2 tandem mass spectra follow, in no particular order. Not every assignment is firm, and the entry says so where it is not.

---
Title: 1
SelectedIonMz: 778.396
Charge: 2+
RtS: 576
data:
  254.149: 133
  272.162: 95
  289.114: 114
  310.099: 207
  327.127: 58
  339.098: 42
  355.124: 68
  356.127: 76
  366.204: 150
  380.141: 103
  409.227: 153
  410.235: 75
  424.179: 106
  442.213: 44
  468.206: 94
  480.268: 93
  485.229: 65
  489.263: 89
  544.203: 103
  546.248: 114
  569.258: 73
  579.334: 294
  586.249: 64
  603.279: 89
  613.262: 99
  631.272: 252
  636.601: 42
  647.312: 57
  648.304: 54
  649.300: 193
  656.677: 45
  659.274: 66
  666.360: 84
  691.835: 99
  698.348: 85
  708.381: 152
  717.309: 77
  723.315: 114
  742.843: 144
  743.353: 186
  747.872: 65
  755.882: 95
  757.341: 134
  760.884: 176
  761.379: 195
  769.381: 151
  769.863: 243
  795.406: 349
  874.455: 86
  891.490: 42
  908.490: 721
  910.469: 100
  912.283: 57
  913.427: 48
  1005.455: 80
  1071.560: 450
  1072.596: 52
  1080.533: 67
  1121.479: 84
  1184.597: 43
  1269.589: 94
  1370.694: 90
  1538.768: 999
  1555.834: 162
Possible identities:
1. (cam)-QADLYISEGLHPR (55%)
2. QAD(cam)LYISEGLHPR (15%)
Fragment assignments, assuming the first: 355.124 -> b3-NH3, 409.227 -> y3, 468.206 -> b4-NH3, 485.229 -> b4, 579.334 -> y5, 631.272 -> b5-NH3, 648.304 -> b5, 708.381 -> y6, 761.379 -> b6, 769.381 -> p-H2O^2, 795.406 -> y7, 908.490 -> y8, 1071.560 -> y9, 1370.694 -> y12

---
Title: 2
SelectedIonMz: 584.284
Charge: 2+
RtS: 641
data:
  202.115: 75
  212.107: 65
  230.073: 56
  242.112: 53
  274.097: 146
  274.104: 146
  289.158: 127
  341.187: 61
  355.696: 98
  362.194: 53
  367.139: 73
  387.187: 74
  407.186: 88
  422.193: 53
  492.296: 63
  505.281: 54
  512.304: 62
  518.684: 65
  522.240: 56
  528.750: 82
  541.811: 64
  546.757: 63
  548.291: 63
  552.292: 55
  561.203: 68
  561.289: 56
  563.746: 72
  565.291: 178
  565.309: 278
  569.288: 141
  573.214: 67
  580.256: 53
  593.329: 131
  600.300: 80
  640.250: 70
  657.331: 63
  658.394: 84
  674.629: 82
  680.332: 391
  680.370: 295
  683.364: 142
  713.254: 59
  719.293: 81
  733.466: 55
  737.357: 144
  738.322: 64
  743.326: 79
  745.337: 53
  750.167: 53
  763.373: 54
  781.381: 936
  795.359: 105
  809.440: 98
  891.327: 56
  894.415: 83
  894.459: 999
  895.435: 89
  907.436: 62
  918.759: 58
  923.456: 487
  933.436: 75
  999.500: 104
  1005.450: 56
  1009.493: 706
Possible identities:
1. (cam)-TDLTDYLNR (80%)
Fragment assignments: 274.104 -> b2, 289.158 -> y2, 387.187 -> b3, 565.309 -> y4, 680.332 -> y5, 763.373 -> y6-H2O, 781.381 -> y6, 894.459 -> y7, 1009.493 -> y8

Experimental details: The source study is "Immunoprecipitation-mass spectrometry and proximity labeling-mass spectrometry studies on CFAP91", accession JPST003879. Sample source (organism): Mus musculus. Conditions of this sample: method: nanoLC-MS/MS, timsTOF Pro. The proteins had been digested by trypsin.